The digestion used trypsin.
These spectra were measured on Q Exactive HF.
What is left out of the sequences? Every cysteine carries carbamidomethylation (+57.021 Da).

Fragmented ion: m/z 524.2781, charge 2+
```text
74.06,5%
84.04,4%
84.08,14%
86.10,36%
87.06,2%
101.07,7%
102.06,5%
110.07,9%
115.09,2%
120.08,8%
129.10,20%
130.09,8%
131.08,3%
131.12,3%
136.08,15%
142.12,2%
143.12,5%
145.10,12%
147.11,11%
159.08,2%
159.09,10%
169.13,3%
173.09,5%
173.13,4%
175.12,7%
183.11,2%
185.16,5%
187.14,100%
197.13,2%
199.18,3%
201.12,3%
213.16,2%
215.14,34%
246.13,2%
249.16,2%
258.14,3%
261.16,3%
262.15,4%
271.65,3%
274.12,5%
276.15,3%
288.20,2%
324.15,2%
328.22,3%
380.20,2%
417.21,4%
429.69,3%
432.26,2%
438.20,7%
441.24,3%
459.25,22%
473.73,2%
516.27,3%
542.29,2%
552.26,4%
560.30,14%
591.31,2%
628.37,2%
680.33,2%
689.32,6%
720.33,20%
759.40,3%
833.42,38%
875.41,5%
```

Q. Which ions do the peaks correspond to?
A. 147.11 is y1 | 261.16 is y3 | 459.25 is y5 | 560.30 is y6 | 720.33 is y7 | 833.42 is y8 | 417.21 is y8 2+ | 215.14 is b2 | 328.22 is b3 | 129.10 is y1-H2O | 130.09 is y1-NH3 | 441.24 is y5-H2O | 542.29 is y6-H2O | 271.65 is y6-H2O 2+ | 197.13 is b2-H2O | 74.06 is a1 | 187.14 is a2 | 131.08 is int(TG-CO) | 159.08 is int(TG) | 246.13 is int(LC-CO) | 274.12 is int(LC) | 84.08 is K-NH3 immonium | 86.10 is L/I immonium

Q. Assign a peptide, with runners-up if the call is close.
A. TILCTPTGGK (confidence 99%)

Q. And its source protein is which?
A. 40S ribosomal protein S27 (A0A7M7ISK7), residues 61 to 70.

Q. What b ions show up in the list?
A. b2 and b3.

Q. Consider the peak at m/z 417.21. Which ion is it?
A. m/z 417.21 is assigned as y8 2+, that is, the last 8 residues (LCTPTGGK), charge 2+.

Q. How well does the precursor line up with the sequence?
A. The theoretical m/z is 524.2788, which gives an error of -1.3 ppm.